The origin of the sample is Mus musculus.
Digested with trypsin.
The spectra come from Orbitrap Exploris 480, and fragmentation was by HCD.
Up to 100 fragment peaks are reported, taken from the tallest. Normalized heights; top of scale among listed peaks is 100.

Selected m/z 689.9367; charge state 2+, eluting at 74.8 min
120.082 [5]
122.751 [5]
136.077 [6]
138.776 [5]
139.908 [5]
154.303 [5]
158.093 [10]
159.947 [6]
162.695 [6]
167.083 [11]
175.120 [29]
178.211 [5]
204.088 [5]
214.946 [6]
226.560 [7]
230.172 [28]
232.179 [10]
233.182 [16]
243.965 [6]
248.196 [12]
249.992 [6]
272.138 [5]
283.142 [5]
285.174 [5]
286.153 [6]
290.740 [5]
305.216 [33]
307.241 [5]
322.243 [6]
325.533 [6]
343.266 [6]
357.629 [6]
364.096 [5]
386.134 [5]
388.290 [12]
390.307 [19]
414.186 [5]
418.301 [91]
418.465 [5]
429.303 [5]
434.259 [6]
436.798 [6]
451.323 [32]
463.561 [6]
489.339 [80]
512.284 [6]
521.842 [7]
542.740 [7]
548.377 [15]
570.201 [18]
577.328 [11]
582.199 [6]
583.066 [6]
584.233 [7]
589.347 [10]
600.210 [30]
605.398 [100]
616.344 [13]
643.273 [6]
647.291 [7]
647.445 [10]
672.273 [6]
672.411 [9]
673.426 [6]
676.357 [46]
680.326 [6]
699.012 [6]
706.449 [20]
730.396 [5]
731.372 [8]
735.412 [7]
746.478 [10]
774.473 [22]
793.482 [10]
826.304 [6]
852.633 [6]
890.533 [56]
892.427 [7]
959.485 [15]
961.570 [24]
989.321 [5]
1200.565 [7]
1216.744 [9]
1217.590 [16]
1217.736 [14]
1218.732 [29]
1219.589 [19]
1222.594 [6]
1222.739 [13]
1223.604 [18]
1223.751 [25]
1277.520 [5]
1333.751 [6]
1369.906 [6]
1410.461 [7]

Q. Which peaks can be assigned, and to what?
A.
ion	m/z
whole tag	305.216
a1+	390.307
b1+	418.301
y1+	451.323
b2+	489.339
y3+	605.398
b4+	673.426
y4+	706.449
a5+	746.478
b5+	774.473
y5+	793.482
y6+	890.533
y7+	961.570

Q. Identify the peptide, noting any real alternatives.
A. {"[TMTpro]-LAPSTPGK[TMTpro]": "confident, 99%"}